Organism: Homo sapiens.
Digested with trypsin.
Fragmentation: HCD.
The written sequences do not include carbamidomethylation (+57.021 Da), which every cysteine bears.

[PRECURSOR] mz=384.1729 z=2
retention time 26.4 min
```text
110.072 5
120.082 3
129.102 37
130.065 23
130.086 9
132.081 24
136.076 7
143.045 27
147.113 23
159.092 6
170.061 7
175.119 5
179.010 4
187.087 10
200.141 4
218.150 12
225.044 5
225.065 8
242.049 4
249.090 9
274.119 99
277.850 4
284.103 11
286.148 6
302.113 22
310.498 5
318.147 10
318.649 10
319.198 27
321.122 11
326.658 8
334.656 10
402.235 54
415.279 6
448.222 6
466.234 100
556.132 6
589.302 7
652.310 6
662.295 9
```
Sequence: DWM[Oxidation]TAK
ID confidence: 99%
Precursor error: -0.9 ppm | Matched intensity: 68% | Species: Homo sapiens | Observed mass: 766.331 Da | Order not shown by the fragments: none
Ion assignments: 147.11 = y1, 218.15 = y2, 319.20 = y3, 466.23 = y4, 652.31 = y5, 326.66 = y5++, 302.11 = b2, 129.10 = y1-H2O, 130.09 = y1-NH3, 200.14 = y2-H2O, 402.24 = y4-CH4SO, 448.22 = y4-H2O, 318.15 = y5-NH3++, 284.10 = b2-H2O, 274.12 = a2, 249.09 = M[Oxidation]T internal, 159.09 = imm. W